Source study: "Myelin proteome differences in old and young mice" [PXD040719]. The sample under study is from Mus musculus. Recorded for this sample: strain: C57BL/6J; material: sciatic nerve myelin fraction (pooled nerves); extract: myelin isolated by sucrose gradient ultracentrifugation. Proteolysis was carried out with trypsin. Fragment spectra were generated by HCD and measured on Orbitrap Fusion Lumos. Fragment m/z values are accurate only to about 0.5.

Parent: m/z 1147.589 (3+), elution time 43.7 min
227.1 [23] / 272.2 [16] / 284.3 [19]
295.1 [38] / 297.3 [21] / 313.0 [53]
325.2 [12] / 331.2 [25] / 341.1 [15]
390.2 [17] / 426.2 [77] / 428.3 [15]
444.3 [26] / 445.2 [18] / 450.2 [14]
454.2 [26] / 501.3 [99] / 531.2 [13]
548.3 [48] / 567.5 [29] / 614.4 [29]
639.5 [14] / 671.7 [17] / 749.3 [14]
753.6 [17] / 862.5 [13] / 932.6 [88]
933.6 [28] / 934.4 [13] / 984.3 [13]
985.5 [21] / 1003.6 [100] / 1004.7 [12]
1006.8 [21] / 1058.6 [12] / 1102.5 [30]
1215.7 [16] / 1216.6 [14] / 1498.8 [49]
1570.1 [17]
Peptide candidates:
  (+43.01)-VSTLGISLPQVELASFGEAGPEIVAPSAEGTAGSR: about even, 40%
Observed mass: 3439.745 Da
Peak identities: 331.2 b3; 390.2 y4; 426.2 b4-H2O; 444.3 b4; 501.3 b5; 548.3 y6; 614.4 b6; 932.6 y10; 933.6 y10+i; 985.5 y11-H2O; 1003.6 y11; 1004.7 y11+i; 1102.5 y12; 1215.7 y13; 1216.6 y13+i; 1498.8 y16